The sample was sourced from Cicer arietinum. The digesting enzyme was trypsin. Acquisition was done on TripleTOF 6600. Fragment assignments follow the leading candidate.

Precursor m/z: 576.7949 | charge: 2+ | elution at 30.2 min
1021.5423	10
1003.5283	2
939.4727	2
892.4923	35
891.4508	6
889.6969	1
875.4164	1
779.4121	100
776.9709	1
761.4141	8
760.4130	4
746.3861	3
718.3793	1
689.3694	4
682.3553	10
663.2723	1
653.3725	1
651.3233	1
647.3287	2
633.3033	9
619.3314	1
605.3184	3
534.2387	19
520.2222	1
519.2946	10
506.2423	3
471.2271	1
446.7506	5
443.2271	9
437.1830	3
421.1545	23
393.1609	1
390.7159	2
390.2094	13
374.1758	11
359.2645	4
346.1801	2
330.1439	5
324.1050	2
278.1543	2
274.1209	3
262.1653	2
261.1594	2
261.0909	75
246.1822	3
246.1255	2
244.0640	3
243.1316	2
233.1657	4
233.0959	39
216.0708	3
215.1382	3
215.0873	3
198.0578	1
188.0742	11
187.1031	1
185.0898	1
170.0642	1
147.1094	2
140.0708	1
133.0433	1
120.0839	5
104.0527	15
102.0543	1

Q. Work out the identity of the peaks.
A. 246.1822 y2, 359.2645 y3, 519.2946 y4, 682.3553 y5, 779.4121 y6, 390.2094 y6^2+, 892.4923 y7, 446.7506 y7^2+, 1021.5423 y8, 261.0909 b2, 374.1758 b3, 471.2271 b4, 1003.5283 y8-18, 233.0959 a2, 346.1801 a3, 215.1382 int EI-28, 243.1316 int EI, 246.1255 int C[+57.0215]I-28, 274.1209 int C[+57.0215]I, 421.1545 int PYC[+57.0215], 437.1830 int YC[+57.0215]I, 534.2387 int IPYC[+57.0215], 633.3033 int PYC[+57.0215]IV, 102.0543 immonium E, 104.0527 immonium M, 133.0433 immonium C(cam)

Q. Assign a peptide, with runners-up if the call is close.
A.
- MEIPYC[+57.0215]IVK (prob. 99%)

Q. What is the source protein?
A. 60S ribosomal protein L7a (LOC101515566, A0A1S2Y6B5), residues 171 to 179 (other genes whose proteins hold it: 1).

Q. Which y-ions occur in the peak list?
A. y2, y3, y4, y5, y6, y7 and y8.